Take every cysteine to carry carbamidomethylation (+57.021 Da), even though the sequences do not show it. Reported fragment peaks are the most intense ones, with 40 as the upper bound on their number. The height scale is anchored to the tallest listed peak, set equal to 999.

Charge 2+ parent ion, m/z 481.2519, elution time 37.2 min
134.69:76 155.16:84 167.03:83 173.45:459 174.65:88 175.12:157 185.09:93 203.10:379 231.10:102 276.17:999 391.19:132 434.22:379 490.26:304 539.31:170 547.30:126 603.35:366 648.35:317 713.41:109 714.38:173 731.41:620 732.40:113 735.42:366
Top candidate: TEQLVDTR (very strong, 99%)
PTMs: none
Chemical formula: C39H68N12O16
Monoisotopic mass: 960.4876 Da
Precursor mass error: +1.7 ppm
Share of listed intensity explained: 59%
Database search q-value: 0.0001
Protein match: Protein Daple (CCDC88C, Q9P219)
Precursor neutral mass: 960.489 Da
Annotated peaks: 175.12 -> y1+, 276.17 -> y2+, 391.19 -> y3+, 490.26 -> y4+, 603.35 -> y5+, 731.41 -> y6+, 231.10 -> b2+, 713.41 -> y6-H2O+, 714.38 -> y6-NH3+, 203.10 -> a2+

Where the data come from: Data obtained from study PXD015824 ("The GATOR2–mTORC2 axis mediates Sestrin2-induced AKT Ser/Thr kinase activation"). Taxon: Homo sapiens. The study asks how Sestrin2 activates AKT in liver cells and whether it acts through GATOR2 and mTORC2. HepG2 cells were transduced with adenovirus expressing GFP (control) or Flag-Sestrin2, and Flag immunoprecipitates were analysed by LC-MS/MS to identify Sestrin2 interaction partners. The protein sample was treated with trypsin for digestion. Instrument = Orbitrap Fusion; fragmentation = HCD.